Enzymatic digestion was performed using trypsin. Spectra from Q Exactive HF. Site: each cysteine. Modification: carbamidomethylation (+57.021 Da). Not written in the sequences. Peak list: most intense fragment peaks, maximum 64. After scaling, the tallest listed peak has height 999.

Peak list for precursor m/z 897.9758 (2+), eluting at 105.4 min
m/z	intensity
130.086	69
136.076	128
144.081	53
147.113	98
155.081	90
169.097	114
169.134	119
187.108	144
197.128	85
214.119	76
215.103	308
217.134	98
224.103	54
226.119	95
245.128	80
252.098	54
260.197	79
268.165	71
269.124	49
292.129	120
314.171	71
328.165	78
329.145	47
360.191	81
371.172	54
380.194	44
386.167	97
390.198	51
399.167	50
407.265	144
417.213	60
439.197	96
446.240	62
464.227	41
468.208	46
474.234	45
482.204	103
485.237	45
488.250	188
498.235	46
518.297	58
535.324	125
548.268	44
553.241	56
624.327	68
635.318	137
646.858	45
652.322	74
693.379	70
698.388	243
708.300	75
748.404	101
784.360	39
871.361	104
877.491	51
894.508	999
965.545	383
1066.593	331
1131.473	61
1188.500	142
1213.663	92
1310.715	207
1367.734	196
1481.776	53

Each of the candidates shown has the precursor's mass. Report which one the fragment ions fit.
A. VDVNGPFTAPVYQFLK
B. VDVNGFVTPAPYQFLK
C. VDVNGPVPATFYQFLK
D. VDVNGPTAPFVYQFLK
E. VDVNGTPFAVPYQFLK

A fits best. Matched b and y ions per candidate: 15 for A, 11 for B, 12 for C, 12 for D and 13 for E.

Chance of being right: 99%
Assignments: 130.09 y1-NH3; 136.08 imm. Y; 147.11 y1; 155.08 int GP; 169.10 int AP; 169.13 int PV-CO; 187.11 a2; 197.13 int PV; 214.12 int VN; 215.10 b2; 217.13 int PF-CO; 245.13 int PF; 260.20 y2; 268.17 int APV; 269.12 int NGP; 292.13 int YQ; 314.17 b3; 329.15 int DVN; 360.19 int PVY; 386.17 int DVNG; 407.27 y3; 417.21 int PFTA; 439.20 int YQF; 468.21 b5-NH3; 485.24 b5; 488.25 int PVYQ; 518.30 y4-NH3; 535.32 y4; 635.32 int PVYQF; 646.86 y11-H2O++; 698.39 y5; 748.40 int PVYQFL; 894.51 y7; 965.55 y8; 1066.59 y9; 1213.66 y10; 1310.72 y11; 1367.73 y12; 1481.78 y13